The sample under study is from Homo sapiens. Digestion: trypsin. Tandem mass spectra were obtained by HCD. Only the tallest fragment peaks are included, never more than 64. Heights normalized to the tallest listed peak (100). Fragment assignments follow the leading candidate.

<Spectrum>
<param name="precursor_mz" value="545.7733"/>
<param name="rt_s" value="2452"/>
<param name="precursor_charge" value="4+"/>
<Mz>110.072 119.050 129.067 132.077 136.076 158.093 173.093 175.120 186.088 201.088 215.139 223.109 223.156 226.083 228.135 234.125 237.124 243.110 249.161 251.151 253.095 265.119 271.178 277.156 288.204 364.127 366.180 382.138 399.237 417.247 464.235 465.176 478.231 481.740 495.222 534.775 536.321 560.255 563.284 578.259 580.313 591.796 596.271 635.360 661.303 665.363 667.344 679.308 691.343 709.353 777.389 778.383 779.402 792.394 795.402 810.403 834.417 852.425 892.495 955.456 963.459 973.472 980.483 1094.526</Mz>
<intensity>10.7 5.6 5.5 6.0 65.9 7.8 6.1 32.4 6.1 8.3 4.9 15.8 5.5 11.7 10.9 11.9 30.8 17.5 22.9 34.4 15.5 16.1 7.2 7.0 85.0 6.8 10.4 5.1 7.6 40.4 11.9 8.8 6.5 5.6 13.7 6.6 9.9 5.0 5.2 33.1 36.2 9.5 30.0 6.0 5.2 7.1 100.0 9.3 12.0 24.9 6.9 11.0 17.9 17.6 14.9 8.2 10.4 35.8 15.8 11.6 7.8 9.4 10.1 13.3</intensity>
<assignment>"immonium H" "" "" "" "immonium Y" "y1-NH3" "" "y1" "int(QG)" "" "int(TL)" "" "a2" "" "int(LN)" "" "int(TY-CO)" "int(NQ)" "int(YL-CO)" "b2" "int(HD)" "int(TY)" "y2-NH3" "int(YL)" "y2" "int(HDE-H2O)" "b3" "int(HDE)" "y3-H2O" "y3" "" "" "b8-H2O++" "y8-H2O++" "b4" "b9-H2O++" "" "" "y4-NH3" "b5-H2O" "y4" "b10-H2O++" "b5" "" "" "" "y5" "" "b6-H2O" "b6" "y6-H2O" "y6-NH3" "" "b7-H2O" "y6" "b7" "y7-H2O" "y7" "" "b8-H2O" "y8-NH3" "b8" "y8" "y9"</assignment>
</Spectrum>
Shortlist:
* LHDETLTYLNQGQSYEIR 0.99
Modified residues: none
Formula: C95H146N26O33
Calculated mass: 2179.0546 Da
Precursor mass error: +4.4 ppm
Share of listed intensity explained: 84%
Bond coverage: 16 of 17
Precursor neutral mass: 2179.064 Da